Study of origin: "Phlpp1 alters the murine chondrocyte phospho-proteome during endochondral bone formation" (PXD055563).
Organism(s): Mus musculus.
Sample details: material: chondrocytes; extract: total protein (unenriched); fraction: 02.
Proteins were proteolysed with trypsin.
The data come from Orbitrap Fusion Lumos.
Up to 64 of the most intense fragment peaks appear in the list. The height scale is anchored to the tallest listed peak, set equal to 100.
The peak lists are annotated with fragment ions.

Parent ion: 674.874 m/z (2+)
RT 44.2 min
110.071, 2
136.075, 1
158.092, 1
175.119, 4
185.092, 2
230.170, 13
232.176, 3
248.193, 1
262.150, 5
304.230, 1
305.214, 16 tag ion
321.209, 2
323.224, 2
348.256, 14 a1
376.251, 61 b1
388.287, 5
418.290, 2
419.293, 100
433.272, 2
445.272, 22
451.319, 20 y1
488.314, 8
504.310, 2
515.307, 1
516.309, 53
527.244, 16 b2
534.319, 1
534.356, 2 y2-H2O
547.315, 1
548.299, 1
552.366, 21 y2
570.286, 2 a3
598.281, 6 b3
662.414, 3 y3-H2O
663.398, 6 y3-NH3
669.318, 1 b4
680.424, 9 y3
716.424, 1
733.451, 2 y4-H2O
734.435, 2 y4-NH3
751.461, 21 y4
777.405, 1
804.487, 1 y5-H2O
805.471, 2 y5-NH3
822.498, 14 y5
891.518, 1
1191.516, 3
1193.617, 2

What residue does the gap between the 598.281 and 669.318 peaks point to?
The spacing of 71.037 matches alanine (A), whose residue mass is 71.037.

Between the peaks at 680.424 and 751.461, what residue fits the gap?
The two peaks differ by 71.037; this matches alanine (A), residue mass 71.037.

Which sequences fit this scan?
[TMTpro]-AC[Trioxidation]AAQTK[TMTpro] (prob. 0.90)

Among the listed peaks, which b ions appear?
b1, b2, b3 and b4.

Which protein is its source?
26S proteasome regulatory subunit 6A (Psmc3, O88685), residues 242 to 248.

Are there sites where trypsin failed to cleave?
No missed sites.

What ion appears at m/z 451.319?
m/z 451.319 is due to y1, that is, the last residue (K), charge 1+.